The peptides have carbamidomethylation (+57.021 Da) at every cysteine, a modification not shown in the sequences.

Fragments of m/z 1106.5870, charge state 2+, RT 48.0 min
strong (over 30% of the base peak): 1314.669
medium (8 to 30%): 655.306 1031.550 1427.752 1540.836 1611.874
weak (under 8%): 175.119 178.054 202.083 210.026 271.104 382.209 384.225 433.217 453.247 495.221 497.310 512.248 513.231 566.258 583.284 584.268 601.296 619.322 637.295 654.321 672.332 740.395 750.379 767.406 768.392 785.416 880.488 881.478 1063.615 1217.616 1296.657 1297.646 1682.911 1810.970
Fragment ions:
ion	m/z
y1	175.119
b2	202.083
b3-H2O	271.104
y4	433.217
b6-H2O	512.248
b6-NH3	513.231
b7-H2O	583.284
b7-NH3	584.268
b7	601.296
y6	619.322
b8-H2O	654.321
b8-NH3	655.306
b8	672.332
b9-H2O	767.406
b9-NH3	768.392
b9	785.416
b10-H2O	880.488
b10-NH3	881.478
y10	1031.550
y12	1217.616
y13-H2O	1296.657
y13-NH3	1297.646
y13	1314.669
y14	1427.752
y15	1540.836
y16	1611.874
y17	1682.911
y19	1810.970
Best hit: NSSLGAAALLPGEPTTLSVSGNR
How sure: 99%
Modified residues: none
Formula: C93H158N28O34
Monoisotopic mass: 2211.1495 Da
Bond coverage: 12 of 22
Organism: Candidatus Nitrospira
Order not fixed by the main ion series: N1-S2, S3-L4, G5-A6, G12-E13, P14-L17, S18-V19, S20-N22

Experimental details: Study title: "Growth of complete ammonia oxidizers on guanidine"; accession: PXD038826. Taxonomy: Candidatus Nitrospira inopinata. Cleavage enzyme: trypsin. The instrument was Q Exactive HF, and the fragmentation method was HCD.